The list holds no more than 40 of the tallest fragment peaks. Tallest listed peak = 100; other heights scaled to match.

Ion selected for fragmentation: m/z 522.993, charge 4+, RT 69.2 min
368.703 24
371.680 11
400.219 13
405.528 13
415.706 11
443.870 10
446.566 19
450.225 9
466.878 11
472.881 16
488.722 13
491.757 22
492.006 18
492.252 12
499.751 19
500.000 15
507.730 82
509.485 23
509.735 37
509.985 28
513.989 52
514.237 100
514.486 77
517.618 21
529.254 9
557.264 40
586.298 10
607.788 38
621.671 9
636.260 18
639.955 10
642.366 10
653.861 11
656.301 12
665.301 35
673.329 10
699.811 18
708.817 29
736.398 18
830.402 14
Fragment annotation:
| m/z | ion |
|---|---|
| 371.680 | b(6)-H2O++ |
| 400.219 | b(3) |
| 405.528 | y(10)+++ |
| 443.870 | y(11)+++ |
| 472.881 | y(12)+++ |
| 488.722 | b(8)++ |
| 507.730 | y(8)++ |
| 529.254 | b(9)-H2O++ |
| 557.264 | y(9)++ |
| 586.298 | b(4) |
| 607.788 | y(10)++ |
| 639.955 | y(16)+++ |
| 656.301 | b(5)-NH3 |
| 665.301 | y(11)++ |
| 673.329 | b(5) |
| 699.811 | y(12)-H2O++ |
| 708.817 | y(12)++ |
Peptide: (carb)-KVEWSSDTVDNEHMGRR
P(correct): 0.65
Other candidates: K(carb)VEWSSDTVDNEHMGRR - 0.20
From protein: E3 ubiquitin-protein ligase PPP1R11 (Ppp1r11, Q8K1L5); Residues: 45-61

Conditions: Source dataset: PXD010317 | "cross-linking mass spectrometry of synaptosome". Origin (species): Mus musculus. Experimental condition: run type: fraction series; strain: C57BL/6; material: hippocampus; extract: synaptosome fraction; treatment: DSSO cross-linking; fraction: SCX fraction 19. The digesting enzyme was trypsin. The measurements used LTQ Orbitrap Elite as the mass spectrometer and CID for fragmentation.